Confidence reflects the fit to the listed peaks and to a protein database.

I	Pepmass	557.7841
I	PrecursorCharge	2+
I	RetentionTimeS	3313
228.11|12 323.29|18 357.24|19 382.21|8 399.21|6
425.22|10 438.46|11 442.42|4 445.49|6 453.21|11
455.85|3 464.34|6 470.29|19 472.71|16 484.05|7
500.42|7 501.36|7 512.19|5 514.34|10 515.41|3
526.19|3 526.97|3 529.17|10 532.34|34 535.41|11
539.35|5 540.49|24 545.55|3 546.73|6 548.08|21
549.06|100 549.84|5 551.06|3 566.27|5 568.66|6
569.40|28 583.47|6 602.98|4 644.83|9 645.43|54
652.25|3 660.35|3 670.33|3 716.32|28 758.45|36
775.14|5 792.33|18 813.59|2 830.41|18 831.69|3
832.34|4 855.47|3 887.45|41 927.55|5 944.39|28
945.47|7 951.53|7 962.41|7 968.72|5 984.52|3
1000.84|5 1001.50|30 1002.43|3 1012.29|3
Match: IGNNFMDGLK[Label:13C(6)] [0.99]
Elemental formula: C42[13C]6H77N13O15S
Monoisotopic mass: 1113.5584 Da
Precursor mass error: -4.3 ppm
Intensity explained: 43%
Cleavages seen: 8 of 9
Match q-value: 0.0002
From protein: Calponin-1 (Cnn1, Q08091)
Location: 46-55
Protein's organism: Mus musculus
Measured neutral mass: 1113.554 Da
Order not fixed by the main ion series: G8-L9
Identified fragments: 323.29: y3, 438.46: y4, 569.40: y5, 716.32: y6, 830.41: y7, 472.71: y8++, 1001.50: y9, 399.21: b4, 792.33: b7, 962.41: b9, 984.52: y9-NH3, 382.21: b4-NH3, 529.17: b5-NH3, 660.35: b6-NH3, 832.34: b8-NH3, 944.39: y8 or b9-H2O, 549.06: prec-H2O++, 1002.43: y9 isotope

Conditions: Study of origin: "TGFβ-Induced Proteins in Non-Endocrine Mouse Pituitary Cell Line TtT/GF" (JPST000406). Species sampled: Mus musculus. Sample conditions: strain: TtT/GF; material: cultured cells; silac mix: vehicle (light) and TGFβ (heavy); fraction: fraction 12. Proteolytic enzyme: trypsin. Spectra were acquired on LTQ Orbitrap. Low-resolution MS/MS; allow 0.5 m/z on fragment masses.